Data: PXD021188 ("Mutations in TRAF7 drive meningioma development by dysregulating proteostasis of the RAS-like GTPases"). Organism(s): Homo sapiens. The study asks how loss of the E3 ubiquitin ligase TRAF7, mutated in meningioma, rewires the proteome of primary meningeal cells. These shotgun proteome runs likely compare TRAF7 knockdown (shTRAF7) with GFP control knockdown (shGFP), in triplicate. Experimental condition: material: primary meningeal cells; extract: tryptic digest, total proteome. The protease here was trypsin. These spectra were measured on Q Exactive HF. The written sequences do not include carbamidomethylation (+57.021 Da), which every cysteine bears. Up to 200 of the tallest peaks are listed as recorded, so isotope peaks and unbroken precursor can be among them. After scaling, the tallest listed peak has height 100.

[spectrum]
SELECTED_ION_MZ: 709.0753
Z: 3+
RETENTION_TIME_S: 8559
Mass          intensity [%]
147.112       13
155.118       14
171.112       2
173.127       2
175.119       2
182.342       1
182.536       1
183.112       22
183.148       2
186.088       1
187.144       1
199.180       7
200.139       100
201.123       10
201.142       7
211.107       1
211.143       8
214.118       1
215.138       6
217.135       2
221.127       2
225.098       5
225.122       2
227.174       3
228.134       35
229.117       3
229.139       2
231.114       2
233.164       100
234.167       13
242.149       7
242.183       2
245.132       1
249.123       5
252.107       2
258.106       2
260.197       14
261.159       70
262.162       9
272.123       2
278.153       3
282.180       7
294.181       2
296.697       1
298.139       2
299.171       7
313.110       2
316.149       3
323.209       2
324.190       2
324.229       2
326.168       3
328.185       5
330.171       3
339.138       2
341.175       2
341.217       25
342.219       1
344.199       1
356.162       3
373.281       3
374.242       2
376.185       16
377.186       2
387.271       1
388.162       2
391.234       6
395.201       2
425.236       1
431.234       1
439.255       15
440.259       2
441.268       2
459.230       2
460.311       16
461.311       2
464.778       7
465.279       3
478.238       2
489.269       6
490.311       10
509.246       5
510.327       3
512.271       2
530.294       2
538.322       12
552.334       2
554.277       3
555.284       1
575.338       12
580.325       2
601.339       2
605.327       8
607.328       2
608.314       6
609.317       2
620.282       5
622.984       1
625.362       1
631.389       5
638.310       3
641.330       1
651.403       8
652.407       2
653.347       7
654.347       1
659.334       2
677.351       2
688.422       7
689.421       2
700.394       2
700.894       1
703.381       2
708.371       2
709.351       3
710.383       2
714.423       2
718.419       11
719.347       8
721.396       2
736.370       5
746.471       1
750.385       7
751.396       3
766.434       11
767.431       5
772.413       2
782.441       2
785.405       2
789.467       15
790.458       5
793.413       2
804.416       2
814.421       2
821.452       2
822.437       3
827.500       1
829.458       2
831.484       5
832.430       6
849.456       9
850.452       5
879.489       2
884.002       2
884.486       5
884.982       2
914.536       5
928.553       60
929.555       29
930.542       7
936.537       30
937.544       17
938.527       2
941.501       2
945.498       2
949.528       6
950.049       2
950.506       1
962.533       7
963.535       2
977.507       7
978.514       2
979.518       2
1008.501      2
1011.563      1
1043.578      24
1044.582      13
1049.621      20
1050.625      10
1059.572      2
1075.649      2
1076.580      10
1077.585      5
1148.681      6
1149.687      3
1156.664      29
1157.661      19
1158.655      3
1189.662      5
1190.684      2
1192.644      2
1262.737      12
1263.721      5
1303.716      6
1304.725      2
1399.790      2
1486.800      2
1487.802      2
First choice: NLLQGLSHNVIFTLDSLLK - 0.99
Formula: C97H161N25O28
Theoretical neutral mass: 2124.1943 Da
Error: +4.6 ppm
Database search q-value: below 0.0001
From protein: Arf-GAP with SH3 domain, ANK repeat and PH domain-containing protein 1 (ASAP1, Q9ULH1)
Taxon: Homo sapiens
Stretches of unproven order: N1-L2, Q4-L6
Marked peaks:
y1	147.112
y3++	187.144
a2	200.139
a2 13C	201.142
b2-NH3	211.107
b2	228.134
b2 13C	229.139
y2-H2O	242.183
y2	260.197
int(LDS-H2O)	298.139
int(LQG)	299.171
int(LDS)	316.149
b3-H2O	323.209
b3-NH3	324.190
int(SHN)	339.138
b3	341.217
b3 13C	342.219
y3	373.281
int(GLSH)	395.201
y4	460.311
y4 13C	461.311
b9++	489.269
y5	575.338
y6	688.422
y6 13C	689.421
y12++	700.394
y12++ 13C	700.894
y7	789.467
y16-H2O++	884.002
y16-NH3++	884.486
y16-NH3++ 13C	884.982
y8	936.537
y8 13C	937.544
y17++	949.528
b9	977.507
b9 13C	978.514
b9 13C2	979.518
y9	1049.621
y9 13C	1050.625
b10-NH3	1059.572
b10	1076.580
b10 13C	1077.585
y10	1148.681
y10 13C	1149.687
b11	1189.662
y11	1262.737
y12	1399.790
y13	1486.800
y13 13C	1487.802